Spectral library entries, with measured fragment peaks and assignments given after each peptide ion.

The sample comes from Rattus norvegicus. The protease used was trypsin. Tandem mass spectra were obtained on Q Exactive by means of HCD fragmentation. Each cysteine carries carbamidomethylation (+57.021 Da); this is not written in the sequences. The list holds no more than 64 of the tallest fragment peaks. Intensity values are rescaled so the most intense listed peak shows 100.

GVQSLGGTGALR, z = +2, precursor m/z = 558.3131
143.1176,12
147.1125,26
157.0968,7 b_2
158.0924,8 y_1-NH3
158.1585,7
159.0915,9
169.0972,8
170.0605,11
171.1498,9
173.1280,7
175.1190,59 y_1
183.1124,10
183.1493,14
185.0929,9
185.1282,7
185.1649,10
187.1443,12
188.2284,7
197.1289,18
199.1094,6
199.1814,13
201.1229,16
209.0921,8
212.7360,8
212.7569,11
213.0865,14
213.1590,11
215.1382,9
226.1188,13
227.1761,8
229.1168,8
233.1648,16
235.1083,8
240.1341,8
244.1655,14
246.1552,8
260.1960,6
262.1412,8
288.2040,16 y_2
294.1845,8
295.1526,9
300.7957,15
303.2123,52
339.2037,10
346.3324,7
371.1682,8
372.1926,14 b_4
405.8842,6
411.2254,17
412.2384,7
517.3149,8 y_5
541.2985,7
548.2605,8
574.3261,12 y_6
599.3251,21 b_7
631.3519,100 y_7
634.3773,10
662.3269,9
744.4338,20 y_8
749.3865,10
844.4309,8
903.4657,8
P(correct): 0.98

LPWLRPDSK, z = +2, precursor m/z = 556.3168
141.1021,26
143.1179,11
147.1126,44 y_1
159.0911,24 imm. W
161.0918,12
169.0967,28
171.0764,10
173.1287,12
175.1194,31
181.0972,10
183.1494,37 a_2
185.1650,22
189.0865,20
199.1811,22
201.1246,10
211.1440,24 b_2
213.1597,13
215.1394,10
216.1351,16 y_2-H2O
228.1348,9
229.1001,13
234.1452,96 y_2
240.1346,21
244.1643,10
256.1443,20
260.1972,11
283.1443,9
284.1393,17
288.2027,12
300.1371,23
300.8067,17
397.2217,10 b_3
448.2571,11
459.2523,10
491.2478,26
499.7741,57 y_8^2
533.3024,16
553.3179,10
595.2928,11
602.3235,19 y_5
632.3677,10
666.4133,9 b_5
668.3459,19
678.3621,21
715.4067,55 y_6
742.3666,16
749.4067,27
765.4045,51 internal PWLRPD
766.3974,22
773.3957,10
777.3734,11
788.3675,21
808.4069,15
809.4122,18
813.3970,46
820.4421,30
878.4830,40 b_7
883.4631,11 y_7-H2O
884.4410,64
901.4894,100 y_7
917.4994,34
922.5041,10
981.4869,49
998.5325,36 y_8
P(correct): 0.99